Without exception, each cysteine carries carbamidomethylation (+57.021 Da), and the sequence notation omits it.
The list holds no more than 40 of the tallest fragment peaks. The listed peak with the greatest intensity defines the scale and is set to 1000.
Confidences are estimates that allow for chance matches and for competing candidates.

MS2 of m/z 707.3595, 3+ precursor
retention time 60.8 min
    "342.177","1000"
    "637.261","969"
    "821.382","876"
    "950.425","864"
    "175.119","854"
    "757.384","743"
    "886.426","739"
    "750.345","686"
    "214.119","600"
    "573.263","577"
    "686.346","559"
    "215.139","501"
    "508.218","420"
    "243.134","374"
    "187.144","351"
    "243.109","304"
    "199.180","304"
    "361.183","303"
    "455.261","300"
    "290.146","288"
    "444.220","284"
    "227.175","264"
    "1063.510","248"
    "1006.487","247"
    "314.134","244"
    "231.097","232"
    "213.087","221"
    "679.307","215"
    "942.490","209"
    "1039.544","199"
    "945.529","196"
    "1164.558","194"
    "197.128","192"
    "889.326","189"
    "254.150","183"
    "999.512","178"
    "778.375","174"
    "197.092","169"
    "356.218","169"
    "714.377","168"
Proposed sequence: VNQIGTLTETLEAIEM(+15.99)AN(+0.98)R
Estimated confidence: 99%
Could also be: none in contention
Mods: oxidation on M16 and deamidation on N18
Bonds covered: 13 of 18
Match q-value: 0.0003
Protein match: Enolase (eno, L7VLP4)
Residues: 347-365
Neutral mass: 2119.057 Da
Stretches of unproven order: V1-N2, G5-E9
Peaks accounted for:
mz,ion
175.119,y1
187.144,internal TL-CO
197.092,b2-NH3
197.128,internal TL-H2O
213.087,internal TE-H2O
214.119,b2
215.139,internal TL
231.097,internal TE
243.109,internal NQ
243.134,internal LE
290.146,y2
342.177,b3
361.183,y3
444.220,y4-CH4SO
455.261,b4
508.218,y4
573.263,y5-CH4SO
637.261,y5
686.346,y6-CH4SO
750.345,y6
757.384,y7-CH4SO
821.382,y7
886.426,y8-CH4SO
950.425,y8
999.512,y9-CH4SO
1039.544,b10-H2O
1063.510,y9
1164.558,y10

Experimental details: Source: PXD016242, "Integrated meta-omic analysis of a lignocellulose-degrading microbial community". Conditions of this sample: organism: SEM1b microbial consortium (Ruminiclostridium thermocellum, Coprothermobacter proteolyticus, Methanothermobacter thermautotrophicus and others); material: cells from culture; medium: spruce cellulose medium; time: 23 h. Digested with trypsin. Fragmentation: HCD; instrument: Q Exactive.